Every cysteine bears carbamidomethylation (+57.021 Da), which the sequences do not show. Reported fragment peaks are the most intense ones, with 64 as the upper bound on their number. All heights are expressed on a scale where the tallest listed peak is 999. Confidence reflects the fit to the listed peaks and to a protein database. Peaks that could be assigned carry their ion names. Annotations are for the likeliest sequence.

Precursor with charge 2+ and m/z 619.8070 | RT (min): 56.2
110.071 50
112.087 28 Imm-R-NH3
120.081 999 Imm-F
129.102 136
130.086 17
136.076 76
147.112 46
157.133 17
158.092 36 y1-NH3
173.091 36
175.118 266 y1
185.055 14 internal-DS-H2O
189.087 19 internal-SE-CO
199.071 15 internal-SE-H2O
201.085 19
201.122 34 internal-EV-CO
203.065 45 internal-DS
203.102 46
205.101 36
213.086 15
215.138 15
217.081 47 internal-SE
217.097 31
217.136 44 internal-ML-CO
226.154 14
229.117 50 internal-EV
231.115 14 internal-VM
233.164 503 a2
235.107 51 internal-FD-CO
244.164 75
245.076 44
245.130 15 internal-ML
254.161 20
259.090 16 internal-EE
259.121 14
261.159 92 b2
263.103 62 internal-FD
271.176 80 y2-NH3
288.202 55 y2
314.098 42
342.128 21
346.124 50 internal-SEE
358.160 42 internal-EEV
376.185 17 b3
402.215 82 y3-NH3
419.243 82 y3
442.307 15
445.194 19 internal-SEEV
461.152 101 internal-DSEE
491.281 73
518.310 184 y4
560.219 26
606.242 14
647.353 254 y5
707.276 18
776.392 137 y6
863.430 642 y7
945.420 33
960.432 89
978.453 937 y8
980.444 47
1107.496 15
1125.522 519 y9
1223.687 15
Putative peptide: IFDSEEVMLR
ID confidence: 99%
Precursor mass error: -1.5 ppm
Bond coverage: 9 of 9
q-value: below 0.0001
From protein: Uncharacterized protein (HMPREF9195_01376, A0AA87NRL0)
Protein positions: 92-101
Residues the ladder does not order: none

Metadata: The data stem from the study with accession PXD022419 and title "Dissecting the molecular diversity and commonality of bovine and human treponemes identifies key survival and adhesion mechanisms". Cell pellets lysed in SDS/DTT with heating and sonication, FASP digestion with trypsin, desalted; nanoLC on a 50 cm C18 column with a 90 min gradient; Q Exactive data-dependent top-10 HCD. Enzymatic digestion was performed using trypsin. The spectra were recorded on Q Exactive.